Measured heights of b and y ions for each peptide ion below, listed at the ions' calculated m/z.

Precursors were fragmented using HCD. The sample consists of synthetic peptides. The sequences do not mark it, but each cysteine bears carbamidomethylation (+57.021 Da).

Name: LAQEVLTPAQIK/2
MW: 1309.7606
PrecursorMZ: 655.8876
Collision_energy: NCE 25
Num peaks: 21
147.113 70 y1
185.128 140 b2
260.197 70 y2
313.187 290 b3
388.255 30 y3
442.230 360 b4
459.293 20 y4
541.298 450 b5
556.345 809 y5
563.827 370 y10²⁺
599.346 50 y11²⁺
654.382 200 b6
657.393 829 y6
755.430 100 b7
770.477 999 y7
869.545 380 y8
998.588 340 y9
1051.578 20 b10
1126.647 40 y10
1164.662 20 b11
1197.684 20 y11

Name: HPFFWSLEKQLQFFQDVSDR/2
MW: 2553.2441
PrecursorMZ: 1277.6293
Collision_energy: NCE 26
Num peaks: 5
175.119 250 y1
235.119 125 b2
476.246 125 y4
1160.573 999 y18²⁺
1209.100 375 y19²⁺

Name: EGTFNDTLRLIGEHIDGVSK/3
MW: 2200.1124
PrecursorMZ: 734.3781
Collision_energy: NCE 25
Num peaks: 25
147.113 592 y1
187.071 148 b2
234.145 333 y2
288.119 185 b3
378.206 222 y7²⁺
390.235 222 y4
471.238 259 y9²⁺
505.262 185 y5
517.749 111 b9²⁺
574.291 444 b10²⁺
584.322 111 y11²⁺
662.373 185 y12²⁺
755.405 148 y7
769.438 259 y14²⁺
792.394 296 b14²⁺
826.952 518 y15²⁺
883.973 962 y16²⁺
906.450 259 b16²⁺
941.469 999 y9
957.508 814 y17²⁺
984.495 370 b18²⁺
1008.031 259 y18²⁺
1028.011 259 b19²⁺
1036.542 185 y19²⁺
1147.574 259 b10

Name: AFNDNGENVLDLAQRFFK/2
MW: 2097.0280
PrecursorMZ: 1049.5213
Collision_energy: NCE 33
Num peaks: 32
147.113 120 y1
219.113 290 b2
294.181 150 y2
333.156 120 b3
441.250 130 y3
448.183 160 b4
562.226 70 b5
597.351 230 y4
619.247 70 b6
675.880 20 y11²⁺
725.409 300 y5
740.401 20 y12²⁺
748.290 70 b7
768.912 90 y13²⁺
796.446 609 y6
825.934 320 y14²⁺
862.333 70 b8
883.447 80 y15²⁺
909.531 999 y7
940.469 170 y16²⁺
961.401 160 b9
1014.003 80 y17²⁺
1024.557 719 y8
1074.485 10 b10
1137.641 769 y9
1189.512 40 b11
1236.710 260 y10
1350.753 370 y11
1479.795 70 y12
1536.817 160 y13
1650.860 50 y14
1765.887 10 y15

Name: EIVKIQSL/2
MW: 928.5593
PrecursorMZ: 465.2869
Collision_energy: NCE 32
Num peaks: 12
132.102 969 y1
219.134 999 y2
243.134 270 b2
342.202 40 b3
347.193 230 y3
460.277 120 y4
583.381 120 b5
588.372 769 y5
687.440 919 y6
711.440 60 b6
798.472 40 b7
800.524 30 y7

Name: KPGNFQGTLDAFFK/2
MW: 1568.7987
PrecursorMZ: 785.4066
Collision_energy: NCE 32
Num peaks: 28
147.113 575 y1
226.155 225 b2
283.176 50 b3
294.181 999 y2
397.219 50 b4
441.250 300 y3
512.287 549 y4
529.767 250 b10²⁺
565.285 125 b11²⁺
627.314 125 y5
672.346 125 b6
712.354 50 b13²⁺
721.359 549 y13²⁺
729.368 50 b7
740.398 75 y6
830.416 100 b8
841.445 50 y7
898.467 325 y8
943.500 75 b9
1026.526 100 y9
1058.526 400 b10
1129.564 450 b11
1173.594 125 y10
1276.632 475 b12
1287.637 75 y11
1344.658 200 y12
1423.700 150 b13
1441.711 225 y13

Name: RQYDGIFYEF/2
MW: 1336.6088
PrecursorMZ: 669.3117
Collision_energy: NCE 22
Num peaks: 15
166.086 230 y1
295.129 190 y2
367.185 10 b6²⁺
440.719 160 b7²⁺
448.230 20 b3
458.192 140 y3
522.251 260 b8²⁺
563.257 50 b4
586.772 190 b9²⁺
605.261 90 y4
620.279 20 b5
733.363 559 b6
880.431 999 b7
1043.495 649 b8
1172.537 310 b9

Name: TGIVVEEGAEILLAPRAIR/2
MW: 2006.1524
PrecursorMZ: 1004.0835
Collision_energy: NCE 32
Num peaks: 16
175.119 589 y1
272.160 619 b3
359.240 170 y3
371.229 320 b4
511.845 160 y9²⁺
612.394 240 y5
640.396 999 y12²⁺
704.917 549 y13²⁺
769.438 160 y14²⁺
868.507 210 y16²⁺
985.484 200 b10
1022.683 230 y9
1279.784 290 y12
1537.870 280 y14
1636.938 280 y15
1833.048 220 b18

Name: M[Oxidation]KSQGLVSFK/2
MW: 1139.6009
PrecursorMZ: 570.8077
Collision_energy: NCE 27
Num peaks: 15
147.113 222 y1
276.138 500 b2
294.181 166 y2
363.170 111 b3
381.213 444 y3
480.282 166 y4
497.290 111 y9²⁺
650.387 278 y6
661.334 55 b6
760.402 166 b7
778.446 222 y7
847.434 111 b8
865.478 999 y8
993.573 55 y9
994.503 55 b9

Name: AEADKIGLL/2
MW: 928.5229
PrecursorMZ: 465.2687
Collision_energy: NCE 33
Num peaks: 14
132.102 340 y1
201.087 999 b2
245.186 80 y2
272.124 50 b3
302.207 10 y3
387.151 20 b4
415.292 70 y4
543.386 160 y5
628.330 30 b6
658.413 260 y6
685.352 110 b7
729.451 809 y7
798.436 70 b8
858.493 50 y8